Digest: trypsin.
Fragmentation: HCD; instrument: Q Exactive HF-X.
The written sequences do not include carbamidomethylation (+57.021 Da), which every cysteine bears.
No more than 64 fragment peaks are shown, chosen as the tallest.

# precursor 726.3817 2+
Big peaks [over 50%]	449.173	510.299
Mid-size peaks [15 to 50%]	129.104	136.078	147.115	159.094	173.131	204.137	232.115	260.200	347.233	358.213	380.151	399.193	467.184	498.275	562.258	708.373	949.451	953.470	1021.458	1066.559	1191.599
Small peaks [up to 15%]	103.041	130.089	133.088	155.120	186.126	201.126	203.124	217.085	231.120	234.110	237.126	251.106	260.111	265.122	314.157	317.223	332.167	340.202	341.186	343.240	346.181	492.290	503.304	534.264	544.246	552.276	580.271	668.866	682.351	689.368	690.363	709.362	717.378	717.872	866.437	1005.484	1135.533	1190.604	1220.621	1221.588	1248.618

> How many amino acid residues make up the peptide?
Residue count: 12.

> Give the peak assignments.
| m/z | ion |
|---|---|
| 147.115 | y1 +K |
| 204.137 | y2 +G |
| 317.223 | y3 +L |
| 503.304 | y4 +W |
| 689.368 | y6 +GE |
| 534.264 | y9++ +YSQ |
| 668.866 | y11++ +RI |
| 949.451 | b8 |
| 1135.533 | b9 +W |
| 1248.618 | b10 +L |
| 129.104 | y1-H2O |
| 130.089 | y1-NH3 |
| 186.126 | y2-H2O |
| 1220.621 | a10 |
| 717.378 | parent-H2O++ |
| 136.078 | immonium Y |
| 159.094 | immonium W |

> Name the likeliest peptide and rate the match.
#1 DRIYSQGEWLGK [0.98]

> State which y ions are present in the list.
y1, y2, y3, y4, y6, y9 and y11.

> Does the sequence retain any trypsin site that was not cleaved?
Yes; the enzyme missed 1, after R2.

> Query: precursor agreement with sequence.
With a calculated m/z of 726.3675, the error comes to +19.5 ppm.